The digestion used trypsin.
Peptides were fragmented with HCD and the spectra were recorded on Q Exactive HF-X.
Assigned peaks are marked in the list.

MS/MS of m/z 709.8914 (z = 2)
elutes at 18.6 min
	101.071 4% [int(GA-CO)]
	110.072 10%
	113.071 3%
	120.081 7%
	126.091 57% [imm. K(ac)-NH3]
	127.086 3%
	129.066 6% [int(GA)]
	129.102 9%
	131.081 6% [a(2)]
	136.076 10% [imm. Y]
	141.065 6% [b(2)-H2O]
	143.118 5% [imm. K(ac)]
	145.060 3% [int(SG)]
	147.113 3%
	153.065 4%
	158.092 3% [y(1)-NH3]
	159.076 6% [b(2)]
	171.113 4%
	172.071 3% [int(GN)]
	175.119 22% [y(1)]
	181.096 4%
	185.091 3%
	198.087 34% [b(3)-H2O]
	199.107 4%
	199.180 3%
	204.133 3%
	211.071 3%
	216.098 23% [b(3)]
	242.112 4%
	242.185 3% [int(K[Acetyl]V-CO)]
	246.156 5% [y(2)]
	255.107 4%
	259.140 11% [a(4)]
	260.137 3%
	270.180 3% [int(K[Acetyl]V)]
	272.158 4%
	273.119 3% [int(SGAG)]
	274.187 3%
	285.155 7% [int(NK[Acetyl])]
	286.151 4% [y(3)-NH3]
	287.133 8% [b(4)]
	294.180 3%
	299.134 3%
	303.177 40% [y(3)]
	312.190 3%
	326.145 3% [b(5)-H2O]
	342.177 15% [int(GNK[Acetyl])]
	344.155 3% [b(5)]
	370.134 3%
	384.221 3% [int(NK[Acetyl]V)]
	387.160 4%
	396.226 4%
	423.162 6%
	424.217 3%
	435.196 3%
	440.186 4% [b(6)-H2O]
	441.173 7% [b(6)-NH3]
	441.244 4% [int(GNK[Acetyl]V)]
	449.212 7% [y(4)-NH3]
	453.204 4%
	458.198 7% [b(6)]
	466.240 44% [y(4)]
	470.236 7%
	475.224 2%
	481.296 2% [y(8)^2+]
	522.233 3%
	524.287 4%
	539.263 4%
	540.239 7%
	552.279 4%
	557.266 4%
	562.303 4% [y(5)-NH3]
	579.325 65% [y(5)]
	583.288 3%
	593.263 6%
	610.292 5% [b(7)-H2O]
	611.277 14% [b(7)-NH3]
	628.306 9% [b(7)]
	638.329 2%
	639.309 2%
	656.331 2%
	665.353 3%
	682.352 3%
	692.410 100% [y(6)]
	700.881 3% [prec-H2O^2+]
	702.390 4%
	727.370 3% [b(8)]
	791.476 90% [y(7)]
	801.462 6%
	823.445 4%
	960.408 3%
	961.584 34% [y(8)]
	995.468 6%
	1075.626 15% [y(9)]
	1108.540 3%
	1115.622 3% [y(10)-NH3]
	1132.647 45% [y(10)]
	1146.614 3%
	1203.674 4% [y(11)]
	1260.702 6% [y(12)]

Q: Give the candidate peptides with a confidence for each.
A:
1. ASGAGNK[Acetyl]VILYGAR	99%

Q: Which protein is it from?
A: Phosphoribosylformylglycinamidine synthase subunit PurL (purL, Q9RKK5), residues 211 to 224.

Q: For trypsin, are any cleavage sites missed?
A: No missed sites.